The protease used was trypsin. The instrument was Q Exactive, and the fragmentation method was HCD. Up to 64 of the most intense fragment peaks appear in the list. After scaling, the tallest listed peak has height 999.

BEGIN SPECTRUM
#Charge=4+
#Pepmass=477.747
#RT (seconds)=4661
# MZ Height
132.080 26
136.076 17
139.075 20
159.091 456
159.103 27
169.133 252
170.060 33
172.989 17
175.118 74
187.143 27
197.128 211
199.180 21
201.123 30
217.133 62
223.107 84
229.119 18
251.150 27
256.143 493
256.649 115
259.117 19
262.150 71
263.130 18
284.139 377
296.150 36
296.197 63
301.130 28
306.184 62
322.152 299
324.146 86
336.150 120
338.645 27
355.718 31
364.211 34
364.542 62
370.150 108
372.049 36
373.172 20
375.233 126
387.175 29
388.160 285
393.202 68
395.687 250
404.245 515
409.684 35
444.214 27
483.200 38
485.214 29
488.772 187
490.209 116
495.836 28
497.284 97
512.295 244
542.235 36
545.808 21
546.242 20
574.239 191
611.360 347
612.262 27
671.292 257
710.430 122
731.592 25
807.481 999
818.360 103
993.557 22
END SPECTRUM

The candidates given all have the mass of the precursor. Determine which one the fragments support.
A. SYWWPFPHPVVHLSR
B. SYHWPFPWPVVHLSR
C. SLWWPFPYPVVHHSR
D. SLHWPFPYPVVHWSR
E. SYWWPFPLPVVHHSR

B
Match counts for b and y ions: 11 for A, 21 for B, 3 for C, 3 for D and 2 for E.

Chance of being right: 0.99
Matched peaks:
mz,ion
175.118,y1
262.150,y2
375.233,y3
512.295,y4
256.649,y4(2+)
611.360,y5
306.184,y5(2+)
710.430,y6
355.718,y6(2+)
807.481,y7
404.245,y7(2+)
993.557,y8
497.284,y8(2+)
545.808,y9(2+)
364.211,y9(3+)
388.160,b3
574.239,b4
671.292,b5
336.150,b5(2+)
818.360,b6
409.684,b6(2+)
488.772,y8-NH3(2+)
370.150,b3-H2O
223.107,a2
546.242,a4
169.133,int(PV-CO)
197.128,int(PV)
201.123,int(LS)
251.150,int(HL)
256.143,int(WP-CO)
284.139,int(WP)
296.150,int(HW-CO)
296.197,int(PVV)
301.130,int(YH)
324.146,int(HW)
136.076,immonium Y
159.091,immonium W